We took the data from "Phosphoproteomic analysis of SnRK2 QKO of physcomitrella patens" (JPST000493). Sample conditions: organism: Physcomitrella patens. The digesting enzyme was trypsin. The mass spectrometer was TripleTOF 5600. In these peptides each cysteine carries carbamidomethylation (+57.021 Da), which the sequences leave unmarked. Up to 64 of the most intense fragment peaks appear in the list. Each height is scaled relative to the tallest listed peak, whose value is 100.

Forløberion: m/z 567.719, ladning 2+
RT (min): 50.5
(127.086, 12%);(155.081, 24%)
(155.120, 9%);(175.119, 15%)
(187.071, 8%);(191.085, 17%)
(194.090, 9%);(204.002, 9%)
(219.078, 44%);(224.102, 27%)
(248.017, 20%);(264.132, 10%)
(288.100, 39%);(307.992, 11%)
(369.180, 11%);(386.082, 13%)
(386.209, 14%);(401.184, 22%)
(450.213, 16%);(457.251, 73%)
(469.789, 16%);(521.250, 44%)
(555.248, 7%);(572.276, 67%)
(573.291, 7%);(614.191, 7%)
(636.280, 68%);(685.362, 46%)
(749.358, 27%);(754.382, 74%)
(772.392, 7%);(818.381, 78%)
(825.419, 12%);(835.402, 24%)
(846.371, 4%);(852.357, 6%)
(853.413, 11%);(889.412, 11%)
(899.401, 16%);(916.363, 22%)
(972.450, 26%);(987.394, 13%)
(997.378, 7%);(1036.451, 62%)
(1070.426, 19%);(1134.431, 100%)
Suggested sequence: M(+15.99)AS(+79.97)IDAQM(+15.99)R - almost certain
Modified residues: oxidation on M1, phosphorylation on S3 and oxidation on M8
Chemical formula: C40H72N13O19PS2
Calculated monoisotopic mass: 1133.4246 Da
Matched intensity: 64%
Residues whose order the peaks leave open: Q7-M8
Ions assigned:
(127.086, 12%) (?);(155.081, 24%) (b2-CH4SO)
(155.120, 9%) (?);(175.119, 15%) (y1)
(187.071, 8%) (?);(191.085, 17%) (a2)
(194.090, 9%) (?);(204.002, 9%) (?)
(219.078, 44%) (b2);(224.102, 27%) (?)
(248.017, 20%) (?);(264.132, 10%) (?)
(288.100, 39%) (b3-H3PO4);(307.992, 11%) (?)
(369.180, 11%) (?);(386.082, 13%) (b3)
(386.209, 14%) (?);(401.184, 22%) (b4-H3PO4)
(450.213, 16%) (y3);(457.251, 73%) (y4-CH4SO)
(469.789, 16%) (?);(521.250, 44%) (y4)
(555.248, 7%) (?);(572.276, 67%) (y5-CH4SO)
(573.291, 7%) (?);(614.191, 7%) (b5)
(636.280, 68%) (y5);(685.362, 46%) (y6-CH4SO)
(749.358, 27%) (y6);(754.382, 74%) (?)
(772.392, 7%) (?);(818.381, 78%) (y7-H3PO4)
(825.419, 12%) (?);(835.402, 24%) (?)
(846.371, 4%) (?);(852.357, 6%) (y7-CH4SO)
(853.413, 11%) (?);(889.412, 11%) (y8-H3PO4)
(899.401, 16%) (?);(916.363, 22%) (y7)
(972.450, 26%) (?);(987.394, 13%) (y8)
(997.378, 7%) (?);(1036.451, 62%) (?)
(1070.426, 19%) (?);(1134.431, 100%) (p)